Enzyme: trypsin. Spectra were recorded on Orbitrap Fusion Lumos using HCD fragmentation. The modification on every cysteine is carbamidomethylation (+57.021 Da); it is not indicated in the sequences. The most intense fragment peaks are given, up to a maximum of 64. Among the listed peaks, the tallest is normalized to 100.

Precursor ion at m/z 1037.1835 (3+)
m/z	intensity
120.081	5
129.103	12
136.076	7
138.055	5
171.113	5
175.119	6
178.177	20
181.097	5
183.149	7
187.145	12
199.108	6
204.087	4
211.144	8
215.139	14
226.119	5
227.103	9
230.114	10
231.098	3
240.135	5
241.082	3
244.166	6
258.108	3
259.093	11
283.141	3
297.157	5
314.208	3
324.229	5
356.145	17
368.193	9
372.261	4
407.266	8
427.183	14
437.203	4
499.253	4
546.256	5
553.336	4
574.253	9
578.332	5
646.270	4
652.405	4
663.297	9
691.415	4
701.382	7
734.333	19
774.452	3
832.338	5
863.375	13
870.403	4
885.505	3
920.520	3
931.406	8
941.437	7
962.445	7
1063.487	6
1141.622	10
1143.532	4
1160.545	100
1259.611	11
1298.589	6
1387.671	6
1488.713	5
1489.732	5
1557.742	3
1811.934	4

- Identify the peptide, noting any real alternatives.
  EEVPEEAFPGAAAPLLTQVPTVEAPEMMR
Chance of being right: 0.99

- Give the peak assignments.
  120.081 [F immonium], 171.113 [int. PT-CO], 175.119 [y1], 181.097 [int. PT-H2O], 183.149 [int. PL-CO], 187.145 [int. LT-CO], 199.108 [int. PT], 211.144 [int. PL], 215.139 [int. LT], 226.119 [int. PGA], 227.103 [int. PE], 230.114 [int. TQ], 231.098 [a2], 240.135 [int. AAP], 241.082 [b2-H2O], 259.093 [b2], 297.157 [int. PGAA], 324.229 [int. PLL], 356.145 [int. PEE], 368.193 [int. PGAAA], 427.183 [int. PEEA], 437.203 [y3], 553.336 [int. PLLTQ], 574.253 [int. PEEAF], 646.270 [y5-NH3], 652.405 [int. PLLTQV], 663.297 [y5], 734.333 [y6], 863.375 [y7], 931.406 [b8], 962.445 [y8], 1063.487 [y9], 1160.545 [y10], 1259.611 [y11], 1298.589 [b13], 1387.671 [y12], 1488.713 [y13], 1811.934 [y16]

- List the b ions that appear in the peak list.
  b2, b8 and b13.

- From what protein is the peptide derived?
  Bcl-2-like protein 13 (Bcl2l13, P59017, Mus musculus), residues 310 to 338.

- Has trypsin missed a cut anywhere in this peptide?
  None were missed.